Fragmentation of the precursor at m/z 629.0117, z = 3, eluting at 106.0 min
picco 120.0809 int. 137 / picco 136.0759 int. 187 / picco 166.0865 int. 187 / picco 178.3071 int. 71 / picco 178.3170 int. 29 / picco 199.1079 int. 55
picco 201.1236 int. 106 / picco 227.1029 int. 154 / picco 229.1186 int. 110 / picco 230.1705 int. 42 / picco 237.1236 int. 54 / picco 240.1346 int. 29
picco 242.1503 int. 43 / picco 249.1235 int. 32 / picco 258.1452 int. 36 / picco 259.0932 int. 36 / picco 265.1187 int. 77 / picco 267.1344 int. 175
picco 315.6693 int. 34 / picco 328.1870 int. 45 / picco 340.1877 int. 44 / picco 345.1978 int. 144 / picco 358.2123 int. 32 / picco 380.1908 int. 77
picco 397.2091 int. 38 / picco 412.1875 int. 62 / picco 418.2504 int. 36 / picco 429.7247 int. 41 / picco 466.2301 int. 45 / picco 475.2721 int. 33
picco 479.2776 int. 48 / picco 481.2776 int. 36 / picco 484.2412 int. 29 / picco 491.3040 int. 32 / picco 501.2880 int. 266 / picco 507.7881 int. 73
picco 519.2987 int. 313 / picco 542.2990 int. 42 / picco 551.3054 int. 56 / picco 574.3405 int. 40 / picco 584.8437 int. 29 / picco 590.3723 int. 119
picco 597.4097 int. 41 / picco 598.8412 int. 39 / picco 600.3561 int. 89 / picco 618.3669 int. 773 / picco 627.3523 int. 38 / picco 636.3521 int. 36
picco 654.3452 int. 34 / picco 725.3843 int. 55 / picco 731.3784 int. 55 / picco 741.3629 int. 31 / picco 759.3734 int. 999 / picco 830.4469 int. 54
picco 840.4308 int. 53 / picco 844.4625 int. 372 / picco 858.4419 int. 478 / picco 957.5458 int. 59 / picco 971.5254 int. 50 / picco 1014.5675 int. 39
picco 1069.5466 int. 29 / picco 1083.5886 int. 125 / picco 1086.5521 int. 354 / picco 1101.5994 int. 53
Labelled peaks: 166.0865 y1+ | 267.1344 y2+ | 418.2504 b2+ | 519.2987 b3+ | 618.3669 b4+ | 844.4625 b6+ | 957.5458 b7+ | 1014.5675 b8+ | 1101.5994 b9+ | 249.1235 y2-H2O+ | 412.1875 y3-H2O+ | 501.2880 b3-H2O+ | 600.3561 b4-H2O+ | 1083.5886 b9-H2O+ | 491.3040 a3+ | 590.3723 a4+ | 199.1079 int. PE-CO | 201.1236 int. TV | 227.1029 int. PE | 237.1236 int. YT-CO | 240.1346 int. LGS-H2O | 242.1503 int. LGA | 258.1452 int. LGS | 265.1187 int. YT | 340.1877 int. PEL | 397.2091 int. PELG | 484.2412 int. PELGS | 120.0809 imm. F | 136.0759 imm. Y | 230.1705 cleaved tag
Rank 1: (tmt)-STTVPELGSLGAIYTF (confidence 99%)
Molecular formula: C84[13C]4H138N17[15N]O27
Monoisotopic mass: 1884.0083 Da
Explained intensity: 53%
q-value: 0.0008
Peptide ends: one end was not made by the enzyme
Residues whose order the peaks leave open: S1-T2, P5-E6, L10-Y14

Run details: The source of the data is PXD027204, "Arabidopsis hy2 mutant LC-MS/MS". Material from Arabidopsis thaliana was analysed. Sample details: strain: Col-4; material: seedlings; genotype: wild type; medium: half-strength Murashige and Skoog, 1% sucrose, agar; fraction: 5. The protease used was trypsin. Note that the data were acquired on Orbitrap Fusion Lumos with HCD fragmentation.